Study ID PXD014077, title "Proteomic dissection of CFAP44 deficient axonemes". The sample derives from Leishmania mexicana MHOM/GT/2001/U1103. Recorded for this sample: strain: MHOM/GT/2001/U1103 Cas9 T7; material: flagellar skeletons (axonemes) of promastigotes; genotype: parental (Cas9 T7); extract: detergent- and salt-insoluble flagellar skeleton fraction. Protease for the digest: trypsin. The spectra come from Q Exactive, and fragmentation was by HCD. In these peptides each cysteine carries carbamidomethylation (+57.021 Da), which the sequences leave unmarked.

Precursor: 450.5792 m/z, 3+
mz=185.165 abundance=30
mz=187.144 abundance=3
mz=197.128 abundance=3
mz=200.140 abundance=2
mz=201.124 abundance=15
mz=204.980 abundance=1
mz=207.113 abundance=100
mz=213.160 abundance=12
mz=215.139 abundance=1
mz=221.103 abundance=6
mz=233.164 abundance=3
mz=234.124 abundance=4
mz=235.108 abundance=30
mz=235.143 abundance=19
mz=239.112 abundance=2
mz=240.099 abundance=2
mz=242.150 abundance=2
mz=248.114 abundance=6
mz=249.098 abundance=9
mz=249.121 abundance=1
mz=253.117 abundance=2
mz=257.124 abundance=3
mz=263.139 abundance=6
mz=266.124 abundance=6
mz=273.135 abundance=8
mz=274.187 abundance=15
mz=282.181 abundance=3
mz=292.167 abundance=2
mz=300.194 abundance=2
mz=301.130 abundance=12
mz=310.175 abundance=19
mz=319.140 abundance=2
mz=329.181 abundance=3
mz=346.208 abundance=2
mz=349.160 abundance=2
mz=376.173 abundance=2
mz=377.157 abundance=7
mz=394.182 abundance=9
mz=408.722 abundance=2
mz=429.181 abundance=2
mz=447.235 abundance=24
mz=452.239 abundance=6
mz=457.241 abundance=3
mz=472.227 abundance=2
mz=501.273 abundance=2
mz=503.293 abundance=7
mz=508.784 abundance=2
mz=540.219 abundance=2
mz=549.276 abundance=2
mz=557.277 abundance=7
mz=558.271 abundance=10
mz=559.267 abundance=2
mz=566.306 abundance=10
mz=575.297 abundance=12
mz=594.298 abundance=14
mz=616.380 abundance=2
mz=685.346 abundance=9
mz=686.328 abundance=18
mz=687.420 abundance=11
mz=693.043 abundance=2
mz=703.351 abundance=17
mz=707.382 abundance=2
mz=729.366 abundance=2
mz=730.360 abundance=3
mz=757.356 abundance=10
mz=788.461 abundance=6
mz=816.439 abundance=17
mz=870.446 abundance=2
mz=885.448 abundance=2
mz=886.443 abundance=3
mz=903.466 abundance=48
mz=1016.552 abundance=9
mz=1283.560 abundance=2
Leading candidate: AYVLSLQQHYK [99%]
Calculated monoisotopic mass: 1348.7139 Da
Precursor error: +1.4 ppm
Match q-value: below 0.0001
Protein's organism: Leishmania mexicana
Neutral mass: 1348.716 Da
Residues whose order the peaks leave open: A1-Y2, Y10-K11
Fragment annotation: 310.18 -> y_2, 447.24 -> y_3, 575.30 -> y_4, 703.35 -> y_5, 816.44 -> y_6, 408.72 -> y_6++, 903.47 -> y_7, 452.24 -> y_7++, 1016.55 -> y_8, 508.78 -> y_8++, 235.11 -> b_2, 292.17 -> y_2-H2O, 558.27 -> y_4-NH3, 686.33 -> y_5-NH3, 885.45 -> y_7-H2O, 886.44 -> y_7-NH3, 207.11 -> a_2, 185.17 -> int(VL-CO), 201.12 -> int(LS), 213.16 -> int(VL), 235.14 -> int(YV-CO), 242.15 -> int(LQ), 257.12 -> int(QQ), 263.14 -> int(YV), 266.12 -> int(QH), 273.14 -> int(HY-CO), 282.18 -> int(VLS-H2O), 300.19 -> int(VLS), 301.13 -> int(HY), 329.18 -> int(SLQ), 394.18 -> int(QQH), 457.24 -> int(SLQQ)